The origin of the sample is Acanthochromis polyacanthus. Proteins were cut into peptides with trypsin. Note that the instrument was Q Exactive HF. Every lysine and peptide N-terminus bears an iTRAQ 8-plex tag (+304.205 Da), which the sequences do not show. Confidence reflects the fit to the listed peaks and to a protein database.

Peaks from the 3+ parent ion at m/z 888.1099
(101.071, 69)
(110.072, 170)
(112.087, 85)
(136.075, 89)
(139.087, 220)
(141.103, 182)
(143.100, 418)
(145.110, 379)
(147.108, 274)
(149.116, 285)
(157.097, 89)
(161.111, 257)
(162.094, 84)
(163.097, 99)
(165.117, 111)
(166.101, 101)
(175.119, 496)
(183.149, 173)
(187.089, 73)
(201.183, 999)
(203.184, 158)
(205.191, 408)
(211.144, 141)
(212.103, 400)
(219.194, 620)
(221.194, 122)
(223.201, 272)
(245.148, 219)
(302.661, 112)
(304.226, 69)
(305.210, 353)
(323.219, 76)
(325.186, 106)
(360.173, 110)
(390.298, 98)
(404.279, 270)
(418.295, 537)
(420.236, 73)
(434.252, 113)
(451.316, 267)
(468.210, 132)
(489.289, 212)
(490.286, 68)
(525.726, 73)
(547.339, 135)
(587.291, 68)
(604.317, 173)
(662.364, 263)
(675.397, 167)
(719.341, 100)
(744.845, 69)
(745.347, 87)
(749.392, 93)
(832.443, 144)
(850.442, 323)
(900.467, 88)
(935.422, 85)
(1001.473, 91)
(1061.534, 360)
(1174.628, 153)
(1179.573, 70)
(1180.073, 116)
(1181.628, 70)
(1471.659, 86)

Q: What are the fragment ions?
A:
175.12	y1 +R
489.29	y4 +SAR
245.15	y4++
604.32	y5 +D
302.66	y5++
719.34	y6 +D
360.17	y6++
935.42	y8 +TD
468.21	y8++
525.73	y9++ +D
744.85	y13++
418.30	b1 +I
547.34	b2 +E
662.36	b3 +D
749.39	b4 +S
850.44	b5 +T
1061.53	b7 +PN
1174.63	b8 +I
587.29	y5-NH3
1471.66	y13-NH3
832.44	b5-H2O
390.30	a1
325.19	int. PNI
112.09	Imm-R-NH3
305.21	whole tag
745.35	y13++ isotope

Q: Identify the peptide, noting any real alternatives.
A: IEDSTPNIPLIDDTDDDSARR [0.99]